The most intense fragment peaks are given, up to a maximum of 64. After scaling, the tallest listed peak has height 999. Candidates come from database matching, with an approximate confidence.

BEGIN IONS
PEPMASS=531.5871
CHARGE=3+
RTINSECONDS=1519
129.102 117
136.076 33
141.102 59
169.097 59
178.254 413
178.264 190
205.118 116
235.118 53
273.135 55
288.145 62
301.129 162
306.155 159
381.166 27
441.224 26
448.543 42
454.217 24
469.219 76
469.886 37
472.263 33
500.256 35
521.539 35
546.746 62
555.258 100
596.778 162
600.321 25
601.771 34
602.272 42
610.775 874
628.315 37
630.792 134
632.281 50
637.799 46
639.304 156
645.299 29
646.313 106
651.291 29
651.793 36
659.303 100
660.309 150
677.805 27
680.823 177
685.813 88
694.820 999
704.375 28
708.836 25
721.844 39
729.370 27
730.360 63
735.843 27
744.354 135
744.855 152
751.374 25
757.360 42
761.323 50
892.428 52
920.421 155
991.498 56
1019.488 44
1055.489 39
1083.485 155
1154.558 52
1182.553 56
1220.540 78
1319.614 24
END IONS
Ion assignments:
205.118,y2+ +VS
704.375,y7+
169.097,b2+ +AP
306.155,b3+ +H
469.219,b4+ +Y
632.281,b5+ +Y
761.323,b6+ +E
381.166,b6++
630.792,b11++
694.820,b12++ +Q
744.354,b13++ +V
288.145,b3-H2O+
685.813,b12-H2O++
735.843,b13-NH3++
141.102,a2+
441.224,a4+
136.076,Y immonium
744.855,b13++ isotope
Candidate sequences:
1. APHYYEQTRGGQVS 0.99
Formula: C69H101N21O23
Theoretical neutral mass: 1591.7379 Da
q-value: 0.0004
Stretches of unproven order: A1-P2, T8-G11

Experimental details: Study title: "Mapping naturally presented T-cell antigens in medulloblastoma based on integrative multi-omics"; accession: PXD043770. The sample was prepared from Homo sapiens. Recorded for this sample: material: brain tumor tissue; clinical group: medulloblastoma; extract: HLA class II immunoprecipitation (Tü39 and L243). No protease was used to prepare these peptides. Instrument used: Orbitrap Fusion Lumos. Fragmentation used: HCD.